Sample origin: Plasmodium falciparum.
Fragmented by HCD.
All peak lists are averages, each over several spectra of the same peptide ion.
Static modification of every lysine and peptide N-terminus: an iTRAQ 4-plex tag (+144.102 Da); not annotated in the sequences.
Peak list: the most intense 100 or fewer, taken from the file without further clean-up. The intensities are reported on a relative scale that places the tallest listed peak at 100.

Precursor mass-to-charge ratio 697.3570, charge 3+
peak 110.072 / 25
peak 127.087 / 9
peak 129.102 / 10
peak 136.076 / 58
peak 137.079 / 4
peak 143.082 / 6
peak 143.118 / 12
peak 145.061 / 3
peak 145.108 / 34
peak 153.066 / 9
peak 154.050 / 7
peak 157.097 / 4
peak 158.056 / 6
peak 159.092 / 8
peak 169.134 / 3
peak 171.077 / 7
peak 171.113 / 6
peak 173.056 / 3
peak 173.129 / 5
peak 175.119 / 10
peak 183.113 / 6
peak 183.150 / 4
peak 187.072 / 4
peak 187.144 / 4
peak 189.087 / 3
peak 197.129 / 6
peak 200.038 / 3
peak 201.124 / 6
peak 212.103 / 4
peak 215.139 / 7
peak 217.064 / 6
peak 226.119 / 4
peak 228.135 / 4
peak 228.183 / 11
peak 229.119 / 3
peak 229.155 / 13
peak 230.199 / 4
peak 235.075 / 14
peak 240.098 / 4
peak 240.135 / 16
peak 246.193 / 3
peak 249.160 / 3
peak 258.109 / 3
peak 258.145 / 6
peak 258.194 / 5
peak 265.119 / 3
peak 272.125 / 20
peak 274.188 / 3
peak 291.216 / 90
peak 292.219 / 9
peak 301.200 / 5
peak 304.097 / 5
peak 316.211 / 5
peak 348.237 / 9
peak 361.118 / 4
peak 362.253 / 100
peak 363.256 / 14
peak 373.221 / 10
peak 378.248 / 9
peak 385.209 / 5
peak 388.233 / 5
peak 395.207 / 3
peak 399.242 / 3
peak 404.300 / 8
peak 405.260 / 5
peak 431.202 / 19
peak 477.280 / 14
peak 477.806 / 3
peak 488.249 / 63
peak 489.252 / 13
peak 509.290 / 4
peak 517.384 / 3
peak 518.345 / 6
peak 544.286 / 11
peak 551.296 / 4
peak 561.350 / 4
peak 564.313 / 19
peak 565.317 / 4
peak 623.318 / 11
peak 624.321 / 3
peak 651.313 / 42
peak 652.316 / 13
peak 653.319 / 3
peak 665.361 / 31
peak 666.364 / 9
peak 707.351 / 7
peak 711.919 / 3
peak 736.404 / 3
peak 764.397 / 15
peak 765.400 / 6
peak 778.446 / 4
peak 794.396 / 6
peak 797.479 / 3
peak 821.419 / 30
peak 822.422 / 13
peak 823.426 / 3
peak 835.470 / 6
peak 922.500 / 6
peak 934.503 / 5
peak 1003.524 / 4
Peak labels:
* 362.253 = y2
* 291.216 = y1
* 488.249 = b3
* 136.076 = immonium Y
* 651.313 = b4
* 145.108 = whole tag
* 665.361 = y5
* 821.419 = b6
* 564.313 = y4
* 240.135 = internal GIS-H2O
* 764.397 = b5
* 363.256 = y2 13C
* 235.075 = internal SM[Oxidation]
* 477.280 = y3
* 652.316 = b4 13C
* 489.252 = b3 13C
* 822.422 = b6 13C
* 143.118 = internal IG-CO
* 623.318 = a4
* 373.221 = b2
* 292.219 = y1 13C
* 666.364 = y5 13C
* 171.077 = internal TS-H2O
* 215.139 = internal IT
* 171.113 = internal IG
* 201.124 = internal IS
* 197.129 = internal IT-H2O
* 217.064 = internal SM[Oxidation]-H2O
* 922.500 = y8
* 183.113 = internal IS-H2O
* 835.470 = y7
* 258.145 = internal GIS
* 765.400 = b5 13C
* 258.194 = b1
* 173.129 = internal IS-CO
* 934.503 = b7
* 565.317 = y4 13C
* 778.446 = y6
* 187.072 = internal DA
* 137.079 = immonium Y 13C
* 1003.524 = b8-H2O
* 187.144 = internal IT-CO
* 230.199 = a1
* 145.061 = internal SG
* 189.087 = internal TS
* 823.426 = b6 13C2
* 624.321 = a4 13C
* 653.319 = b4 13C2
* 274.188 = y1-NH3
* 736.404 = a5
Call: IDDYIGISM[Oxidation]SGITSDAK, very high
PTMs: oxidation on M9; Calculated monoisotopic mass: 2089.0493 Da; Bond coverage: 15 of 16